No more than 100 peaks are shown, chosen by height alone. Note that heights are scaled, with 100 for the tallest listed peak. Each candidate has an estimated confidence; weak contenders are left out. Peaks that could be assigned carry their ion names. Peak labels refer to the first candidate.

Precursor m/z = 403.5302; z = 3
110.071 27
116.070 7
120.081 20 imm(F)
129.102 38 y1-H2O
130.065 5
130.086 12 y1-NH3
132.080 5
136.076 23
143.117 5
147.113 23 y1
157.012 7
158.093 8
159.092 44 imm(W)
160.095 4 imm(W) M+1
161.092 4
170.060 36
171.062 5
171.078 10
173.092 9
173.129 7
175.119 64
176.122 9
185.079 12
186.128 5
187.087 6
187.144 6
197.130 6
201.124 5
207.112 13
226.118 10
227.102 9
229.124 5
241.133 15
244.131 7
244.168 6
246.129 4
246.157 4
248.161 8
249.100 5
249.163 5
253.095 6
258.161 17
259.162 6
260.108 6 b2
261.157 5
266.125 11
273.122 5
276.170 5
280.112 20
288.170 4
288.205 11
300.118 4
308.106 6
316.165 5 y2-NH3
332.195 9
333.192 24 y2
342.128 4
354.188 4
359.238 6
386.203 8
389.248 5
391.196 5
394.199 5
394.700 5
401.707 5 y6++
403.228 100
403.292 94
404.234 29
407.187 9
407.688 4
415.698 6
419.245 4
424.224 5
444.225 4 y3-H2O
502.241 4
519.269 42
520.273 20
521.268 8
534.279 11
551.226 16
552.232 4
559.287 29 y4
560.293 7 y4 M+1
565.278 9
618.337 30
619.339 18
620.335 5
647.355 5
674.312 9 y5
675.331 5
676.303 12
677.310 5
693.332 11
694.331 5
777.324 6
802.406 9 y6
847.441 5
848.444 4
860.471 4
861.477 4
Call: VC(cam)FKDPEWK, near certain, 99%
PTMs: carbamidomethylation on C2
Mass error: -0.7 ppm
Protein: MYB binding protein 1a (MYBBP1A, E1BKX3)
Residues: 1058-1066
Species: Bos taurus

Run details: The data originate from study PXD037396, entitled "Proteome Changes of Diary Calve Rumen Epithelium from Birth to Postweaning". Taxonomy: Bos taurus. Sample conditions: strain: Holstein; material: rumen epithelium. The enzyme used for digestion was trypsin. These are HCD spectra acquired on Q Exactive HF.